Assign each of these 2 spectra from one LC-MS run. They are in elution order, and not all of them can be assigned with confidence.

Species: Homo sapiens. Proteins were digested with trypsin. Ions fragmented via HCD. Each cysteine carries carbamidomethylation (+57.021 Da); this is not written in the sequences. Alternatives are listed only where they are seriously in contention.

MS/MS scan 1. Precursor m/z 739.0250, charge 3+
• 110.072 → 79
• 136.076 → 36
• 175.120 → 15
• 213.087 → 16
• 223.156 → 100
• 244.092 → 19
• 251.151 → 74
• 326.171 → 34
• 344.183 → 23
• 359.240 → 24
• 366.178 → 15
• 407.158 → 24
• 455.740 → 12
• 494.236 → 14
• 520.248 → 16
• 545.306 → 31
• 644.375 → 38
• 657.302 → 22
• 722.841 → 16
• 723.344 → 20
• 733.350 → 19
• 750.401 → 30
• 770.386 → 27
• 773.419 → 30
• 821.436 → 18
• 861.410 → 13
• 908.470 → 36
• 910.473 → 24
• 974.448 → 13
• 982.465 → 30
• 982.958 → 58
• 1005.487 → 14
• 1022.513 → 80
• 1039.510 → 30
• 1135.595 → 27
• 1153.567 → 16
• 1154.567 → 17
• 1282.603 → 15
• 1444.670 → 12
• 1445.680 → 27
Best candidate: HIDGAYIYQ(deam)NEHEVGEAIR (tentative, 55%) or HIDGAYIYQN(deam)EHEVGEAIR (doubtful, 25%) or HIDGAYIYQNEHEVGEAIR at M+1 (doubtful, 5%)
From protein: Aldo-keto reductase family 1 member D1 (AKR1D1, P51857)
Fragment ions, taking the likeliest candidate:
• 110.072 → 79 <imm. H>
• 136.076 → 36 <imm. Y>
• 175.120 → 15 <y1>
• 213.087 → 16 <n/a>
• 223.156 → 100 <a2>
• 244.092 → 19 <internal Q(deam)N>
• 251.151 → 74 <b2>
• 326.171 → 34 <n/a>
• 344.183 → 23 <n/a>
• 359.240 → 24 <y3>
• 366.178 → 15 <b3>
• 407.158 → 24 <internal YQ(deam)N>
• 455.740 → 12 <y8++>
• 494.236 → 14 <b5>
• 520.248 → 16 <n/a>
• 545.306 → 31 <y5>
• 644.375 → 38 <y6>
• 657.302 → 22 <b6>
• 722.841 → 16 <n/a>
• 723.344 → 20 <y12++>
• 733.350 → 19 <precursor-NH3+++>
• 750.401 → 30 <n/a>
• 770.386 → 27 <b7>
• 773.419 → 30 <y7>
• 821.436 → 18 <n/a>
• 861.410 → 13 <y14++>
• 908.470 → 36 <n/a>
• 910.473 → 24 <y8>
• 974.448 → 13 <y17-NH3++>
• 982.465 → 30 <n/a>
• 982.958 → 58 <y17++>
• 1005.487 → 14 <n/a>
• 1022.513 → 80 <n/a>
• 1039.510 → 30 <y9>
• 1135.595 → 27 <n/a>
• 1153.567 → 16 <y10>
• 1154.567 → 17 <y10 isotope>
• 1282.603 → 15 <y11>
• 1444.670 → 12 <n/a>
• 1445.680 → 27 <y12>

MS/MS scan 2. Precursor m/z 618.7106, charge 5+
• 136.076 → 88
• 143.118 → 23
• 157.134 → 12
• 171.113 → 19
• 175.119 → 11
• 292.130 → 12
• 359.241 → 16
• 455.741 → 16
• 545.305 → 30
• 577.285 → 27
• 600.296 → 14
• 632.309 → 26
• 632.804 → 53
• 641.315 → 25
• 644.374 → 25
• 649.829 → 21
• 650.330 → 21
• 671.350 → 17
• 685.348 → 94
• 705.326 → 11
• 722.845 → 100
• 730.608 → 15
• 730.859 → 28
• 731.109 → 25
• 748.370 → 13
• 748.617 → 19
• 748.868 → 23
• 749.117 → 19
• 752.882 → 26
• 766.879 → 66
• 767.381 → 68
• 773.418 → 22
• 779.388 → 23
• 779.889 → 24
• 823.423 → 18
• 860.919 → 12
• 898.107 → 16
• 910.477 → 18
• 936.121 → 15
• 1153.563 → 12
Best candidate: VAIDTGYRHIDGAYIYQNEHEVGEAIR (confident, 99%)
Modified residues: none | Intensity explained: 79% | Cleavages seen: 14 of 26 | From protein: Aldo-keto reductase family 1 member D1 (AKR1D1, P51857)
Fragment ions:
• 136.076 → 88 <imm. Y>
• 143.118 → 23 <a2>
• 157.134 → 12 <n/a>
• 171.113 → 19 <b2>
• 175.119 → 11 <y1>
• 292.130 → 12 <internal YQ>
• 359.241 → 16 <y3>
• 455.741 → 16 <y8++>
• 545.305 → 30 <y5>
• 577.285 → 27 <y10++>
• 600.296 → 14 <n/a>
• 632.309 → 26 <y11-H2O++>
• 632.804 → 53 <y11-NH3++>
• 641.315 → 25 <y11++>
• 644.374 → 25 <y6>
• 649.829 → 21 <b12++>
• 650.330 → 21 <b12++ isotope>
• 671.350 → 17 <n/a>
• 685.348 → 94 <b13++>
• 705.326 → 11 <n/a>
• 722.845 → 100 <y12++>
• 730.608 → 15 <n/a>
• 730.859 → 28 <n/a>
• 731.109 → 25 <n/a>
• 748.370 → 13 <n/a>
• 748.617 → 19 <n/a>
• 748.868 → 23 <n/a>
• 749.117 → 19 <n/a>
• 752.882 → 26 <n/a>
• 766.879 → 66 <b14++>
• 767.381 → 68 <b14++ isotope>
• 773.418 → 22 <y7>
• 779.388 → 23 <y13++>
• 779.889 → 24 <y13++ isotope>
• 823.423 → 18 <b15++>
• 860.919 → 12 <y14++>
• 898.107 → 16 <n/a>
• 910.477 → 18 <y8>
• 936.121 → 15 <y24+++>
• 1153.563 → 12 <y10>